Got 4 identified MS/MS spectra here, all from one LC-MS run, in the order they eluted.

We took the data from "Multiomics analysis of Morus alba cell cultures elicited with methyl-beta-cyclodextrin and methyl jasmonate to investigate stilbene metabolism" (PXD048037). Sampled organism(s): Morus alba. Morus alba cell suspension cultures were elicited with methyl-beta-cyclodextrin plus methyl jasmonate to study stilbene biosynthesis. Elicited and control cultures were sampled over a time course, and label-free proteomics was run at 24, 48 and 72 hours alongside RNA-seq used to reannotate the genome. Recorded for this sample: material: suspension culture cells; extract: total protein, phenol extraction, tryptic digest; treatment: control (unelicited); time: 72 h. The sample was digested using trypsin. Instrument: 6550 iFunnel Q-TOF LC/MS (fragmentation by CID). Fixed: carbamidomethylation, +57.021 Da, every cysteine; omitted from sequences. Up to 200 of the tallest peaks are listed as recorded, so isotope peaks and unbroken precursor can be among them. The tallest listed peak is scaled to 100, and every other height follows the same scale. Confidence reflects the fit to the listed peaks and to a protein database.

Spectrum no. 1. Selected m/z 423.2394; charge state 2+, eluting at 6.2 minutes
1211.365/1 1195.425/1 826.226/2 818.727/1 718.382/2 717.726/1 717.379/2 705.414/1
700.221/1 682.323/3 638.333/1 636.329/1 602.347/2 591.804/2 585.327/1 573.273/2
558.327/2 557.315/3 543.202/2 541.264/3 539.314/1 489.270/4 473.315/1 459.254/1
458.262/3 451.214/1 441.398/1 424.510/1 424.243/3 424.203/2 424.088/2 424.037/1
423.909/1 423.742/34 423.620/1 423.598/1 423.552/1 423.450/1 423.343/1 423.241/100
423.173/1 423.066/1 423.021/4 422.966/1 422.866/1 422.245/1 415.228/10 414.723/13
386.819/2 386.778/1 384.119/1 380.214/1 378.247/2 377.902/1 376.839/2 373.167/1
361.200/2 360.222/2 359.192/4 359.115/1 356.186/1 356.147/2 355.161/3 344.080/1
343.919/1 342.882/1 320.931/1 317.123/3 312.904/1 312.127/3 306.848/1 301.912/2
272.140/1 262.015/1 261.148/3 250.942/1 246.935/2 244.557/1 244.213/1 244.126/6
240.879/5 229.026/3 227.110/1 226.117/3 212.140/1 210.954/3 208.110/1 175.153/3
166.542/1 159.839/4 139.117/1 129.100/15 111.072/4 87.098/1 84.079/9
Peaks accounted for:
y3	360.222
y4	473.315
y5	602.347
y6	717.379
y6++	359.192
b2	244.126
b3	373.167
b5	585.327
b2-H2O	226.117
b3-H2O	355.161
b3-NH3	356.147
precursor-NH3++	414.723
precursor++	423.241
immonium K-NH3	84.079
precursor-NH3++ isotope	415.228
Candidates:
1) KDELVNK - 98%

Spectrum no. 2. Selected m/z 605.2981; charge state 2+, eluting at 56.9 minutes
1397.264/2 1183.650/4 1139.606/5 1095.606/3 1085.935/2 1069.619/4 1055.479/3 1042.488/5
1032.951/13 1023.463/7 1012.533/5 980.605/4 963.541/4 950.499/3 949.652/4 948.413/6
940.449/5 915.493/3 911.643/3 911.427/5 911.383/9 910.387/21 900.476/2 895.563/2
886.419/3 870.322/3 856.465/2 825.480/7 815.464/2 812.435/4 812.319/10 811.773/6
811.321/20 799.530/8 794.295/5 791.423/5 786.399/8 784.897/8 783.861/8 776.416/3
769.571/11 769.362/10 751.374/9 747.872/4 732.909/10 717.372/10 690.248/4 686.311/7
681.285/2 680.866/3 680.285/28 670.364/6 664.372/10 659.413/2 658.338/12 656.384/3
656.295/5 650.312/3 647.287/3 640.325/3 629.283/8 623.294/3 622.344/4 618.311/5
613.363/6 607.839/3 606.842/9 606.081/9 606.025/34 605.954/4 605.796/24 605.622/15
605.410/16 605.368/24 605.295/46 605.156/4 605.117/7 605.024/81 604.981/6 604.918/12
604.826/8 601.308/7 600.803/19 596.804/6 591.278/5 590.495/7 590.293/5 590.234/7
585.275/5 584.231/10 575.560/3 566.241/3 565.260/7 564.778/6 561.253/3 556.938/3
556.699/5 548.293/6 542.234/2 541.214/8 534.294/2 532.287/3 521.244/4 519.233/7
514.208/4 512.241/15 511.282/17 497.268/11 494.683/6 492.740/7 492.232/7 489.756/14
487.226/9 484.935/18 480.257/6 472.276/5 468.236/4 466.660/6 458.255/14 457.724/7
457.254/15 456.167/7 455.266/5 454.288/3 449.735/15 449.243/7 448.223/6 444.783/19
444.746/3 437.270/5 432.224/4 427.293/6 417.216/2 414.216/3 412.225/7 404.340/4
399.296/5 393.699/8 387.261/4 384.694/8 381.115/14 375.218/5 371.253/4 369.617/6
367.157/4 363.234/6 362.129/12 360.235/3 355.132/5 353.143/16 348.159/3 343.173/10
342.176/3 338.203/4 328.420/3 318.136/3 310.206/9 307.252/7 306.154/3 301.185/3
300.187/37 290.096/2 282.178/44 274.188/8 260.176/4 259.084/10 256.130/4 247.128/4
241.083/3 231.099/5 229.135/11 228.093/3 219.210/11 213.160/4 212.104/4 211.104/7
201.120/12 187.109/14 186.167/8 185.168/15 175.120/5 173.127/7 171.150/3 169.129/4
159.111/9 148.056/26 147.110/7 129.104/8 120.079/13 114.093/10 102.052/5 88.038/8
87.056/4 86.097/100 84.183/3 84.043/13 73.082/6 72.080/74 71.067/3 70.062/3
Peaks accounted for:
y1	175.120
y2	306.154
y4	565.260
y5	680.285
y6	811.321
y7	910.387
y8	1023.463
y8++	512.241
b2	187.109
b3	300.187
y6-NH3	794.295
b3-H2O	282.178
b8-H2O	886.419
a2	159.111
immonium V	72.080
immonium Q-NH3	84.043
immonium L/I	86.097
immonium D	88.038
immonium V isotope	73.082
y5 isotope	681.285
y6 isotope	812.319
y7 isotope	911.383
Candidates:
1) VSIVMDQMMR - 90%

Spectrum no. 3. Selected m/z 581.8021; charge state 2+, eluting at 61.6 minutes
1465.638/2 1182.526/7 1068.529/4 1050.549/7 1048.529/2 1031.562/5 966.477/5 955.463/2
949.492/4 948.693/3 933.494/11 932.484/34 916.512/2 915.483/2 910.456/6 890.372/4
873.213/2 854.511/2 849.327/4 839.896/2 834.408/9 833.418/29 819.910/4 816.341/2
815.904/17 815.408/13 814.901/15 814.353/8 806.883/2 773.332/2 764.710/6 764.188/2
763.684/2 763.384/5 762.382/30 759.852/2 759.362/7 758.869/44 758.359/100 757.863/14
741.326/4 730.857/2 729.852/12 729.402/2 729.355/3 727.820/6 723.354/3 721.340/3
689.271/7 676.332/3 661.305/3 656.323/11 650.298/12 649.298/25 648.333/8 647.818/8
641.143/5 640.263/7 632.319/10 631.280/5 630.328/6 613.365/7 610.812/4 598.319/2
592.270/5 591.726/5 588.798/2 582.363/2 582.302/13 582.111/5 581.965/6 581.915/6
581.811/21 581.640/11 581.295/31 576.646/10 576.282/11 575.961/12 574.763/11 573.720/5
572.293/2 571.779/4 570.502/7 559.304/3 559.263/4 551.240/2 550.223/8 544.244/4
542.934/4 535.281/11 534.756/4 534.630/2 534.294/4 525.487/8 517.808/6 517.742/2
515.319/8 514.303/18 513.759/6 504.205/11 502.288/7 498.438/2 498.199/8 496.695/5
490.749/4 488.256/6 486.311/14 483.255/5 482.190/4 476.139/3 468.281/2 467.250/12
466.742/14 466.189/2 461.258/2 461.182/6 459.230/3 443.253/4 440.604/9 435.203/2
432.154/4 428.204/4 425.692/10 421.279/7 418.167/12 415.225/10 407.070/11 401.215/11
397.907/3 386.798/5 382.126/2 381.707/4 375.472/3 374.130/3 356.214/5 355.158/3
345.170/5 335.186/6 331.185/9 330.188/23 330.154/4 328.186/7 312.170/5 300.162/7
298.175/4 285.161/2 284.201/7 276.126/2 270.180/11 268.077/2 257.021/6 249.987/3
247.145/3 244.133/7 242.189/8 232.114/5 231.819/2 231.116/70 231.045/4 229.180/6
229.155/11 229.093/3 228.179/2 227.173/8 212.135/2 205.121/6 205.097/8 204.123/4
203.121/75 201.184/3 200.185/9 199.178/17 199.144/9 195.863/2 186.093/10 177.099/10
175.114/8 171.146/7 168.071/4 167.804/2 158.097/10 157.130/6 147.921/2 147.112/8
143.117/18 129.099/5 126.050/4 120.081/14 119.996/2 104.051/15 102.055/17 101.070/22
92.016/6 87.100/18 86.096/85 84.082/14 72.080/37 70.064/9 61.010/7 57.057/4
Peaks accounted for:
y3	435.203
y4	550.223
y5	649.298
y6	762.382
y7	833.418
y8	932.484
y8++	466.742
y9	1031.562
b2	231.116
b3	330.188
b4	401.215
b5	514.303
b6	613.365
y3-NH3	418.167
y5-H2O	631.280
b3-H2O	312.170
a2	203.121
a5	486.311
internal-VVA	270.180
internal-LVD	328.186
immonium V	72.080
immonium L/I	86.096
immonium E	102.055
immonium M	104.051
immonium L/I isotope	87.100
a2 isotope	204.123
y5 isotope	650.298
y6 isotope	763.384
y8 isotope	933.494
Candidates:
1) MVVALVDMER - 99%

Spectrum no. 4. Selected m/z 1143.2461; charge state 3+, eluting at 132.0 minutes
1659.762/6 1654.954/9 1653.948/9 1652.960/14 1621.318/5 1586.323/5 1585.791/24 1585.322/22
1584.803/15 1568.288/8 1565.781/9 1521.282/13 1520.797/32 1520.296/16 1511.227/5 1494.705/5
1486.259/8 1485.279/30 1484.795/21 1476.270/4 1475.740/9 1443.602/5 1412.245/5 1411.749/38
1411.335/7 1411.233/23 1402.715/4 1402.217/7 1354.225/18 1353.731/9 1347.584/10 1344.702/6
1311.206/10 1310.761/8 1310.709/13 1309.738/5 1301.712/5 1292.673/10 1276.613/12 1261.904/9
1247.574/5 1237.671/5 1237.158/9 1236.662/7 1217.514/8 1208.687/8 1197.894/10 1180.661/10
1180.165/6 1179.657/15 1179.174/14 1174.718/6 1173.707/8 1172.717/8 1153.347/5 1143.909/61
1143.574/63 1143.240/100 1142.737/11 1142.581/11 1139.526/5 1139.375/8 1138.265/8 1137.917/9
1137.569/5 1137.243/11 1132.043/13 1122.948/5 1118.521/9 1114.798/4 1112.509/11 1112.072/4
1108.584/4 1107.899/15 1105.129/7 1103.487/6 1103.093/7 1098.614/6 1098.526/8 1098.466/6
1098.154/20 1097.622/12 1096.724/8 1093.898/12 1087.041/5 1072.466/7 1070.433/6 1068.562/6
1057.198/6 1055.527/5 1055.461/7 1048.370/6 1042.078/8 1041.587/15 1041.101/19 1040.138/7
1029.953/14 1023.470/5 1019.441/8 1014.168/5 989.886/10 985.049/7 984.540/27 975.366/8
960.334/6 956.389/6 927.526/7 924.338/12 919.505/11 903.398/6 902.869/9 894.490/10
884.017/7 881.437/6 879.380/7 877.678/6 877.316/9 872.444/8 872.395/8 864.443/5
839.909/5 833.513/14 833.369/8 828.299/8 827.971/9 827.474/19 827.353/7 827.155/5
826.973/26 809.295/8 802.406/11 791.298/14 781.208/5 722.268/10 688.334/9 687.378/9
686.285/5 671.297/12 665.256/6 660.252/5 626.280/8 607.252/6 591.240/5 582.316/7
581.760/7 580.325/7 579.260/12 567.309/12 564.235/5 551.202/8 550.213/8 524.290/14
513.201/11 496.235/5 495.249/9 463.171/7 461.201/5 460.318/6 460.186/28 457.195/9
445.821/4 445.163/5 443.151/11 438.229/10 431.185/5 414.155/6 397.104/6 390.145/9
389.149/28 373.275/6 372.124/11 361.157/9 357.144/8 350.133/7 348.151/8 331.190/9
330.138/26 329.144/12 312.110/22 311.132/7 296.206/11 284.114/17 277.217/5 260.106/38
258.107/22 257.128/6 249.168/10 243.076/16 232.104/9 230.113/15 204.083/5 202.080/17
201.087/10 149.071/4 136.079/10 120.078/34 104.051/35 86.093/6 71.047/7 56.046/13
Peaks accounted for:
y3	373.275
y4	460.318
y7	833.513
y11	1309.738
y14	1652.960
y14++	826.973
y17++	984.540
y18++	1041.101
y19++	1097.622
y20++	1179.174
y21++	1236.662
y23++	1353.731
y24++	1411.233
y25++	1484.795
y26++	1520.296
y27++	1584.803
b2	260.106
b3	389.149
b4	460.186
b5	607.252
b6	722.268
b8	956.389
y22-NH3++	1301.712
y23-H2O++	1344.702
y24-H2O++	1402.217
y25-H2O++	1475.740
y25-NH3++	1476.270
b2-NH3	243.076
b3-NH3	372.124
b4-NH3	443.151
b7-H2O	791.298
b12-NH3	1443.602
a3	361.157
a5	579.260
precursor-H2O+++	1137.243
precursor+++	1143.240
internal-QEA-H2O	311.132
internal-QEA	329.144
internal-FDS	350.133
internal-SFDY	513.201
immonium M	104.051
immonium F	120.078
immonium Y	136.079
y14++ isotope	827.474
y14++ 2nd isotope	827.971
y17++ isotope	985.049
precursor-H2O+++ isotope	1137.569
precursor+++ isotope	1143.574
precursor+++ 2nd isotope	1143.909
y21++ isotope	1237.158
y23++ isotope	1354.225
y24-H2O++ isotope	1402.715
y26++ isotope	1520.797
Candidates:
1) MQEAFDSFDYIIDTVPVFHPLEPYLSLLK - 90%